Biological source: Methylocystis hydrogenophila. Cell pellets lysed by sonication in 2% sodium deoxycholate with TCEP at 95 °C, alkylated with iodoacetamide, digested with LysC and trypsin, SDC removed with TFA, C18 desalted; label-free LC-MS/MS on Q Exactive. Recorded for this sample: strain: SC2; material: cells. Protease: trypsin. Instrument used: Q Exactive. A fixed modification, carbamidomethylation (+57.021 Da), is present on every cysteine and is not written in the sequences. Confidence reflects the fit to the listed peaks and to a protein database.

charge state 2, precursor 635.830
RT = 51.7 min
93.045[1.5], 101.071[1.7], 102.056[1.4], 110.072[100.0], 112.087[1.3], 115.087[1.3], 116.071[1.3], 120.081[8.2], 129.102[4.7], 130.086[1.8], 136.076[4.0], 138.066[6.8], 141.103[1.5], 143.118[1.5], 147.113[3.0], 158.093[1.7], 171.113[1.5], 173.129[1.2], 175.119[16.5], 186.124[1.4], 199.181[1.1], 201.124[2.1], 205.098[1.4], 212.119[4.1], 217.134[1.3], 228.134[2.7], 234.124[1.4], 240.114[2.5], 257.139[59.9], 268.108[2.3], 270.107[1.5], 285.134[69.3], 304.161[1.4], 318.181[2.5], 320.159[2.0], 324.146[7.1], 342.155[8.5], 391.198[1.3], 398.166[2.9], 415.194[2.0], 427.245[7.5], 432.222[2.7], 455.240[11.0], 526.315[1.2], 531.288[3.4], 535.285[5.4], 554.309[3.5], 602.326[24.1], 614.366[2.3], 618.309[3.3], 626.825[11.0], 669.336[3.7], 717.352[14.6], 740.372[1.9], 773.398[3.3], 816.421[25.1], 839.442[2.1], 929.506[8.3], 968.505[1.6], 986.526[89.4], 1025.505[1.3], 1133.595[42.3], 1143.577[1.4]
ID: HFGIVDAVQER
Estimated confidence: 99%
Molecular formula: C56H87N17O17
Monoisotopic mass: 1269.6466 Da
Matched intensity: 89%
Bond coverage: 10 of 10
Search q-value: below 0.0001
Protein match: ATP-dependent Clp protease proteolytic subunit (clpP, A0A3G8M4R0)
Order taken from the database: none
Fragment matches: imm(Q) (101.071), imm(E) (102.056), imm(H) (110.072), imm(R-NH3) (112.087), imm(F) (120.081), int GI-CO (143.118), y1-NH3 (158.093), int GI (171.113), y1 (175.119), int FG (205.098), int VQ (228.134), a2 (257.139), b2 (285.134), y2 (304.161), int FGI (318.181), b3-H2O (324.146), b3 (342.155), y3-NH3 (415.194), a4 (427.245), y3 (432.222), b4 (455.240), a5 (526.315), y4 (531.288), b5 (554.309), y5 (602.326), p-H2O^2 (626.825), b6 (669.336), y6 (717.352), b7 (740.372), y7 (816.421), b8 (839.442), y8 (929.506), y9 (986.526), y10 (1133.595)